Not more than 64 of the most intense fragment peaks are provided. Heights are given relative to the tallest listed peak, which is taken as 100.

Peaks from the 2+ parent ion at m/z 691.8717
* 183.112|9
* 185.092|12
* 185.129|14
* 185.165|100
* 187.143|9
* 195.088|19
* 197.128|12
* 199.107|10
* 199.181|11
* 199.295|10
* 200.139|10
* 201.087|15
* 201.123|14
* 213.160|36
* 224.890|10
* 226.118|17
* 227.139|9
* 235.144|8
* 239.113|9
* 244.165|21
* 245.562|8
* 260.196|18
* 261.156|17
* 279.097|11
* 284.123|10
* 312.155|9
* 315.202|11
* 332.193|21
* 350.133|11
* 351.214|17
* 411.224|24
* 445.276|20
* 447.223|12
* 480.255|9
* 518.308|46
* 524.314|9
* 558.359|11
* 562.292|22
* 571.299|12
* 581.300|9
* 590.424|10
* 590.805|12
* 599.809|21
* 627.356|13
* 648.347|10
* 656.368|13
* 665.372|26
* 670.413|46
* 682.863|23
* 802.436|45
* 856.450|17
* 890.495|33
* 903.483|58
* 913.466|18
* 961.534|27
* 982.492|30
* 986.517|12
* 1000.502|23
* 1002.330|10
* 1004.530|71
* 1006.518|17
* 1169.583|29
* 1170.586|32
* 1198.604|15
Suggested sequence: ALGHTTHFPVFR
Match probability: 99%
Backbone bonds with an ion: 7 of 11; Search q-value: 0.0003; Cleavage: one end was not made by the enzyme; Stretches of unproven order: A1-L2, P9-R12
Ions assigned: 518.31 y4; 665.37 y5; 802.44 y6; 903.48 y7; 1004.53 y8; 571.30 y9^2; 1198.60 y10; 599.81 y10^2; 185.13 b2; 480.26 b5; 581.30 b6; 648.35 y5-17; 986.52 y8-18; 562.29 y9-18^2; 590.81 y10-18^2; 682.86 precursor-18^2

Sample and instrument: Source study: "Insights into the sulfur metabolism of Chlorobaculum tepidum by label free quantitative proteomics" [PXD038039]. Origin (species): Chlorobaculum tepidum TLS. The sample: material: whole cell lysate; time: 40 hours post incubation. Proteins were cut into peptides with trypsin. Precursors were fragmented using HCD.